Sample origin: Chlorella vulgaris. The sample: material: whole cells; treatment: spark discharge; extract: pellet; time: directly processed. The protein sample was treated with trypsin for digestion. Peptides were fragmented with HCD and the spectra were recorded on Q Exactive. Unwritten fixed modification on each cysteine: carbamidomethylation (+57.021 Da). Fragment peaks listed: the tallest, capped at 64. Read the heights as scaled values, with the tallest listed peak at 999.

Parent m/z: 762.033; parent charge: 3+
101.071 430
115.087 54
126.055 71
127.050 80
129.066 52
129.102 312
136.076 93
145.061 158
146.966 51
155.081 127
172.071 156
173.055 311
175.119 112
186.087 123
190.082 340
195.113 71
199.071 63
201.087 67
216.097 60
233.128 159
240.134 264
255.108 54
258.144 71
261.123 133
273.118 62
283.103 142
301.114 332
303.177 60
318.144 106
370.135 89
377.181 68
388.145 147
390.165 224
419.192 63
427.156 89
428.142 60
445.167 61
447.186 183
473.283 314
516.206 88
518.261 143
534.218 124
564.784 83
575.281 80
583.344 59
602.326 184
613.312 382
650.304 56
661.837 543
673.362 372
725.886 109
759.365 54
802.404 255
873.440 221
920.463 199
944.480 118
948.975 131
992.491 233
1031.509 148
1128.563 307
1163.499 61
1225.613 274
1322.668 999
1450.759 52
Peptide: DGQSGPYEKPPPSAAEAEGLQR (confident)
Monoisotopic mass: 2283.0768 Da; Share of listed intensity explained: 82%; Bond coverage: 17 of 21; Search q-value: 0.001; Protein match: Uncharacterized protein (D9Q98_003956, A0A9D4YXY1); Residues: 42-63; Precursor neutral mass: 2283.077 Da; Termini: one end was not made by the enzyme
Fragment annotation:
| m/z | ion |
|---|---|
| 175.119 | y(1) |
| 303.177 | y(2) |
| 473.283 | y(4) |
| 602.326 | y(5) |
| 673.362 | y(6) |
| 802.404 | y(7) |
| 873.440 | y(8) |
| 944.480 | y(9) |
| 1031.509 | y(10) |
| 1128.563 | y(11) |
| 564.784 | y(11) 2+ |
| 1225.613 | y(12) |
| 613.312 | y(12) 2+ |
| 1322.668 | y(13) |
| 661.837 | y(13) 2+ |
| 1450.759 | y(14) |
| 725.886 | y(14) 2+ |
| 920.463 | y(17) 2+ |
| 948.975 | y(18) 2+ |
| 992.491 | y(19) 2+ |
| 173.055 | b(2) |
| 301.114 | b(3) |
| 388.145 | b(4) |
| 445.167 | b(5) |
| 283.103 | b(3)-H2O |
| 370.135 | b(4)-H2O |
| 427.156 | b(5)-H2O |
| 428.142 | b(5)-NH3 |
| 145.061 | a(2) |
| 273.118 | a(3) |
| 155.081 | int GP |
| 186.087 | int GQ |
| 195.113 | int PP |
| 201.087 | int AE |
| 216.097 | int QS |
| 233.128 | int PY-CO |
| 240.134 | int EK-H2O |
| 258.144 | int EK |
| 261.123 | int PY |
| 318.144 | int GPY |
| 390.165 | int PYE |
| 447.186 | int GPYE |
| 518.261 | int PYEK |
| 101.071 | Imm-Q |
| 136.076 | Imm-Y |